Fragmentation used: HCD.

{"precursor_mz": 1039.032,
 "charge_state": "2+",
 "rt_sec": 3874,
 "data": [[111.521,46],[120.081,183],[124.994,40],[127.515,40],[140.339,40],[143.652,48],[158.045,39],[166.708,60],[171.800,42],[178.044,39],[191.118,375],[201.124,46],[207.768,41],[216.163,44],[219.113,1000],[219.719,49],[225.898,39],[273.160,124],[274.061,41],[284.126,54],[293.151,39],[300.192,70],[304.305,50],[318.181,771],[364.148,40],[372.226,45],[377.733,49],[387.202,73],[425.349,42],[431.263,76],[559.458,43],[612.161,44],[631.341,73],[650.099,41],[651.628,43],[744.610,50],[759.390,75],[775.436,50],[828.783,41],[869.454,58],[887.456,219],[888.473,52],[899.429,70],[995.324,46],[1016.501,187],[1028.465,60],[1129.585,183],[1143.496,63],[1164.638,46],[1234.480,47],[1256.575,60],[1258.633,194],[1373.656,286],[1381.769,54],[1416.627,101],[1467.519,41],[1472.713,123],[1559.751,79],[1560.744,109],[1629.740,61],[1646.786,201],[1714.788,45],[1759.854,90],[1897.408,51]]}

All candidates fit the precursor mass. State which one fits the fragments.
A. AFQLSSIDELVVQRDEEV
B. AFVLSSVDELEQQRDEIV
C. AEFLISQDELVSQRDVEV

Which one? B, AFVLSSVDELEQQRDEIV. Looking at matched b and y ions, we get 1 for A, 13 for B and 0 for C.

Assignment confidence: 99%
Fragment assignments:
120.081 immonium F
191.118 a2
201.124 internal LS
219.113 b2
300.192 internal VLS
318.181 b3
431.263 b4
631.341 y5
869.454 y7-H2O
887.456 y7
1016.501 y8
1129.585 y9
1258.633 y10
1373.656 y11
1472.713 y12
1559.751 y13
1560.744 y13 13C
1646.786 y14
1759.854 y15